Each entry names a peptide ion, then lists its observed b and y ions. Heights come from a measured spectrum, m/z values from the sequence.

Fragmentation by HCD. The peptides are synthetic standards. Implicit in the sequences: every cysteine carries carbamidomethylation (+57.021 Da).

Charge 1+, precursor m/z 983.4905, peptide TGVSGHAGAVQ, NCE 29
(147.0764, 20) [y1],
(246.1448, 10) [y2],
(445.2405, 40) [y5],
(539.2573, 460) [b6],
(582.2994, 400) [y6],
(610.2944, 649) [b7],
(639.3209, 170) [y7],
(667.3158, 240) [b8],
(726.3529, 160) [y8],
(738.3529, 839) [b9],
(825.4213, 30) [y9],
(837.4213, 999) [b10],
(882.4428, 30) [y10]

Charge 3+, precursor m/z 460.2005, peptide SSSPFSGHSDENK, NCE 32
(147.1128, 370) [y1],
(175.0713, 549) [b2],
(261.1557, 529) [y2],
(365.1617, 170) [y6(2+)],
(390.1983, 180) [y3],
(393.6725, 170) [y7(2+)],
(394.1721, 40) [b8(2+)],
(437.1885, 519) [y8(2+)],
(437.6881, 240) [b9(2+)],
(505.2253, 160) [y4],
(510.7227, 629) [y9(2+)],
(559.2491, 929) [y10(2+)],
(592.2573, 599) [y5],
(593.2566, 180) [b6],
(602.7651, 220) [y11(2+)],
(729.3162, 270) [y6],
(786.3376, 400) [y7],
(787.3369, 140) [b8],
(873.3697, 999) [y8],
(874.3690, 470) [b9],
(1020.4381, 400) [y9],
(1117.4908, 50) [y10]

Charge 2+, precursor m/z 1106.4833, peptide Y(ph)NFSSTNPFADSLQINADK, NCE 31
(147.1128, 30) [y1],
(262.1397, 140) [y2],
(333.1768, 120) [y3],
(358.0799, 569) [b2],
(447.2198, 450) [y4],
(505.1483, 460) [b3],
(560.3038, 270) [y5],
(592.1803, 160) [b4],
(659.8355, 90) [y12(2+)],
(688.3624, 180) [y6],
(801.4465, 40) [y7],
(888.4785, 280) [y8],
(894.3029, 30) [b7],
(1003.5055, 210) [y9],
(1074.5426, 270) [y10],
(1221.6110, 130) [y11],
(1318.6637, 999) [y12],
(1432.7067, 170) [y13],
(1533.7544, 90) [y14],
(1620.7864, 60) [y15],
(1707.8184, 60) [y16]

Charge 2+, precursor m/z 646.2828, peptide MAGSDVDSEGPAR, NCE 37
(175.1190, 270) [y1],
(203.0849, 470) [b2],
(260.1064, 220) [b3],
(343.2088, 90) [y3],
(347.1384, 40) [b4],
(400.2303, 699) [y4],
(462.1653, 70) [b5],
(529.2729, 90) [y5],
(616.3049, 879) [y6],
(731.3318, 969) [y7],
(830.4003, 589) [y8],
(945.4272, 430) [y9],
(1032.4592, 240) [y10],
(1089.4807, 999) [y11],
(1160.5178, 380) [y12]

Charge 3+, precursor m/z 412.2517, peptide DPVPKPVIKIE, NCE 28
(148.0604, 110) [y1],
(213.0870, 390) [b2],
(251.6654, 20) [y4(2+)],
(261.1445, 120) [y2],
(312.1554, 150) [b3],
(317.6816, 20) [b6(2+)],
(349.7260, 440) [y6(2+)],
(389.2395, 210) [y3],
(409.2082, 10) [b4],
(413.7735, 160) [y7(2+)],
(462.2999, 749) [y8(2+)],
(502.3235, 280) [y4],
(511.8340, 350) [y9(2+)],
(560.3604, 40) [y10(2+)],
(601.3920, 80) [y5],
(698.4447, 999) [y6],
(826.5397, 40) [y7],
(923.5924, 50) [y8]

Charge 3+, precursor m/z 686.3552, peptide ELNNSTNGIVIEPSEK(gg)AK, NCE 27
(147.1128, 20) [y1],
(218.1499, 20) [y2],
(243.1339, 110) [b2],
(357.1768, 10) [b3],
(387.2112, 270) [y6(2+)],
(460.2878, 40) [y3],
(508.2746, 20) [y8(2+)],
(557.8088, 20) [y9(2+)],
(558.2518, 20) [b5],
(589.3304, 30) [y4],
(676.3624, 60) [y5],
(699.8830, 10) [y12(2+)],
(773.4152, 999) [y6],
(793.9229, 30) [y14(2+)],
(830.3639, 110) [b8],
(850.9443, 20) [y15(2+)],
(902.4578, 320) [y7],
(907.9658, 20) [y16(2+)],
(943.4479, 110) [b9],
(1015.5419, 300) [y8],
(1042.5164, 110) [b10],
(1114.6102, 180) [y9],
(1155.6005, 20) [b11],
(1284.7158, 20) [y11],
(1398.7587, 10) [y12]

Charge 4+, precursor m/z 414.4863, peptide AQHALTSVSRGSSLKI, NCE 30
(132.1019, 569) [y1],
(187.1441, 40) [y3(2+)],
(200.1030, 170) [b2],
(204.6031, 30) [b4(2+)],
(260.1969, 599) [y2],
(261.1452, 50) [b5(2+)],
(311.6690, 90) [b6(2+)],
(337.1619, 869) [b3],
(408.1990, 939) [b4],
(424.2534, 849) [y8(2+)],
(428.2215, 80) [b13(3+)],
(473.7876, 480) [y9(2+)],
(485.9474, 80) [y14(3+)],
(508.6145, 40) [b15(3+)],
(517.3036, 999) [y10(2+)],
(521.2831, 529) [b5],
(567.8275, 480) [y11(2+)],
(598.3126, 40) [b12(2+)],
(622.3307, 80) [b6],
(659.8881, 40) [y13(2+)],
(709.3628, 50) [b7],
(728.4175, 40) [y14(2+)]